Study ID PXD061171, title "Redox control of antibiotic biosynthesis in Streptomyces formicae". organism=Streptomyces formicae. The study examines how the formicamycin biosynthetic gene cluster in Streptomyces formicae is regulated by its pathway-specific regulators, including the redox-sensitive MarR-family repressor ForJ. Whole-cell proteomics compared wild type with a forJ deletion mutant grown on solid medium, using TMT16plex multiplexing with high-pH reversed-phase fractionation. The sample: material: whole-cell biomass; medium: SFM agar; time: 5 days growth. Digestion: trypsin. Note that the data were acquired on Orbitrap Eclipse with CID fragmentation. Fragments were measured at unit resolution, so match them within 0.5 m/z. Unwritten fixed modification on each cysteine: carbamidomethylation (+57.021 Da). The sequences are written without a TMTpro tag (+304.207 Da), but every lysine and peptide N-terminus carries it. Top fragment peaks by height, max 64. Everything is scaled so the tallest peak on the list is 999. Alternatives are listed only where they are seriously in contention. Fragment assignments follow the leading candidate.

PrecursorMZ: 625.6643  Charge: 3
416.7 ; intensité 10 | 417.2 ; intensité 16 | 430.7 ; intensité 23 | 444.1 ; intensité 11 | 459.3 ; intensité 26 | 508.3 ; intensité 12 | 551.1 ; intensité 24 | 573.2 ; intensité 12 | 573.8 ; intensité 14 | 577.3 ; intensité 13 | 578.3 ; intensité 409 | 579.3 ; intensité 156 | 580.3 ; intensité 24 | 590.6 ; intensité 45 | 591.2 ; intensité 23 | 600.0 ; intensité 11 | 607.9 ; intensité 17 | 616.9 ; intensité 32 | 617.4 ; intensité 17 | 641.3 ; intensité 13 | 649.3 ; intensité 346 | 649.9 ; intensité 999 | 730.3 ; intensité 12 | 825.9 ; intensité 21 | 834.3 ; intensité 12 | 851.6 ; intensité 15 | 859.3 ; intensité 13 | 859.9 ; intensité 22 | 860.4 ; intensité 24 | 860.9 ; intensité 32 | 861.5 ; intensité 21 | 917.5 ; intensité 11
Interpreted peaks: 578.3: b3 | 579.3: b3 M+1 | 649.3: y12++
Assignment: TGDPWQRPTGSGVGR, 90%
Backbone bonds with an ion: 1 of 14 | Protein match: Phosphoglucosamine mutase (glmM, A0A291QEC1) | Protein positions: 140-154 | Species: Streptomyces formicae | Measured neutral mass: 1873.971 Da | Order not fixed by the main ion series: T1-D3, P4-R15